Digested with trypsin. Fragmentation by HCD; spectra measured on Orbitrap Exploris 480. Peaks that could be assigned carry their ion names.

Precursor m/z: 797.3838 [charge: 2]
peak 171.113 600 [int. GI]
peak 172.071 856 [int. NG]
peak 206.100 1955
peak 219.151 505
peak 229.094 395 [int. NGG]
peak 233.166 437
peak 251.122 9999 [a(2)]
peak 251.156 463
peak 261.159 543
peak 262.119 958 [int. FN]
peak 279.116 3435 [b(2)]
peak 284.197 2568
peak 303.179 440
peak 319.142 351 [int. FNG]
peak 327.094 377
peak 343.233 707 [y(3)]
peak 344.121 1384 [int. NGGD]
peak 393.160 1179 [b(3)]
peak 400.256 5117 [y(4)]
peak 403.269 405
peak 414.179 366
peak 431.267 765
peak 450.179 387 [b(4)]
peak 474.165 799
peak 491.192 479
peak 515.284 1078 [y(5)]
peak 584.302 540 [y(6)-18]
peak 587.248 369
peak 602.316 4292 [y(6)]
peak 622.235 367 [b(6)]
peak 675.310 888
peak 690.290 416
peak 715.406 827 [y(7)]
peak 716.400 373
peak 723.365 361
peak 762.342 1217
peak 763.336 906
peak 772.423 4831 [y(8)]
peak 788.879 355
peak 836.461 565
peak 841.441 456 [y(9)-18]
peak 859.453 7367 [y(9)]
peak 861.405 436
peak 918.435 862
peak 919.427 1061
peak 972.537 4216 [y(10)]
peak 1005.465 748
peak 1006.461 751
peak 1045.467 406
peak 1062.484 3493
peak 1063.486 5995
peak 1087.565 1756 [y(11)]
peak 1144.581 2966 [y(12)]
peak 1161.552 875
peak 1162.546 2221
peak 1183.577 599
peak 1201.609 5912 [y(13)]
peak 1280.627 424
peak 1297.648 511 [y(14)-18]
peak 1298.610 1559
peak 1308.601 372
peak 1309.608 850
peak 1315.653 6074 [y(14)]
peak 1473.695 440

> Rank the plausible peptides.
1. MFNGGDLSGISDGPVK | almost certain, 99%

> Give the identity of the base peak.
The peak at m/z 251.122 belongs to a(2), i.e. the first 2 residues (MF), charge 1+, minus CO.

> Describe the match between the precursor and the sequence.
Error +1.6 ppm vs. calculated m/z 797.3825.